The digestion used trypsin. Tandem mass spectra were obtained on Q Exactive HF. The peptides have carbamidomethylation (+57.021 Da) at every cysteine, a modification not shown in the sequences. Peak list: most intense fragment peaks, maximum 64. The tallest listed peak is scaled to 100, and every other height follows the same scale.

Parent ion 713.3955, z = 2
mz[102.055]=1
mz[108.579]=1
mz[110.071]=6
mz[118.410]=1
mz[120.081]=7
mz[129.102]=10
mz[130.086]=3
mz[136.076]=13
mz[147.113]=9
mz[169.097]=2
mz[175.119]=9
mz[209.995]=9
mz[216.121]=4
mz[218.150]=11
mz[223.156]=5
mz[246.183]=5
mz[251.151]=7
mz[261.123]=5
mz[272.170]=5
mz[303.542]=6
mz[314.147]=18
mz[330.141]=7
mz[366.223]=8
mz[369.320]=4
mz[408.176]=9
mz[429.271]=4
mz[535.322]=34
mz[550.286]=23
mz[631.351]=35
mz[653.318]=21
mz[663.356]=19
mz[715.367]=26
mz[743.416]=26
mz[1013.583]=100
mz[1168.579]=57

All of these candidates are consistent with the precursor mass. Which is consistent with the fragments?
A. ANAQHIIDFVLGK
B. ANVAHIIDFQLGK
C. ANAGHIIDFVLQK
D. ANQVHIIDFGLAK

Answer: D, ANQVHIIDFGLAK. b and y ions matched in the spectrum: 1 for A, 1 for B, 2 for C and 6 for D.

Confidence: very strong, 99%
Peak labels:
| m/z | ion |
|---|---|
| 110.07 | immonium H |
| 120.08 | immonium F |
| 129.10 | y1-H2O |
| 130.09 | y1-NH3 |
| 147.11 | y1 |
| 218.15 | y2 |
| 223.16 | HI-CO internal |
| 251.15 | HI internal |
| 314.15 | b3 |
| 535.32 | y5 |
| 663.36 | b6 |
| 1013.58 | y9 |